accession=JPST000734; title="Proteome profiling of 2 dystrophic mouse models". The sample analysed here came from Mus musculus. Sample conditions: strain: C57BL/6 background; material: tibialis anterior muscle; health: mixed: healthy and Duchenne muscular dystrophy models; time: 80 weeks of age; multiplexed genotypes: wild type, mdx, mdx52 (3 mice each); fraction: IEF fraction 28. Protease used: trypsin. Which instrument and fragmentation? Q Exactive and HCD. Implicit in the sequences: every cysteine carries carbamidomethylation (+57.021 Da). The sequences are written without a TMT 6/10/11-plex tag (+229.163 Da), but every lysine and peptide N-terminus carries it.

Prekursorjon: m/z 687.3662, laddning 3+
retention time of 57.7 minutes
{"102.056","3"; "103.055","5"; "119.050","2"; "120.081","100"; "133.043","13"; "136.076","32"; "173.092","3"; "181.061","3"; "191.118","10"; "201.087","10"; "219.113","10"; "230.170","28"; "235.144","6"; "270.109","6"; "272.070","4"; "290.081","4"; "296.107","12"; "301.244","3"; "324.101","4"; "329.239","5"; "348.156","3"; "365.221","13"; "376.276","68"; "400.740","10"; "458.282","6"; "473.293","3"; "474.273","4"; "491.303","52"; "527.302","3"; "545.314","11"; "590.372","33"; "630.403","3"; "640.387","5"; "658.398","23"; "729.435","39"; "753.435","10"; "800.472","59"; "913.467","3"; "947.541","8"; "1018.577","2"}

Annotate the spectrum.
376.276	y1
491.303	y2
590.372	y3
753.435	y4
913.467	y5
329.239	b1
458.282	b2
545.314	b3
658.398	b4
729.435	b5
800.472	b6
947.541	b7
1018.577	b8
473.293	y2-H2O
474.273	y2-NH3
527.302	b3-H2O
640.387	b4-H2O
301.244	a1
630.403	a4
173.092	AE-CO internal
191.118	AF-CO internal
201.087	AE internal
219.113	AF internal
272.070	EC-H2O internal
290.081	EC internal
296.107	CY-CO internal
324.101	CY internal
348.156	FAE internal
102.056	immonium E
120.081	immonium F
133.043	immonium C(cam)
136.076	immonium Y
230.170	intact tag

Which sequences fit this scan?
VESLAAFAECYVDK
Probability: 99%

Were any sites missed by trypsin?
Missed sites: 0.

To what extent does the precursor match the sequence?
From the calculated m/z, 687.3640, an error of +3.2 ppm follows.

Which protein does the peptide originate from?
Ryanodine receptor 1 (Ryr1, E9PZQ0), residues 1956 to 1969; number of other genes with the same peptide: 1.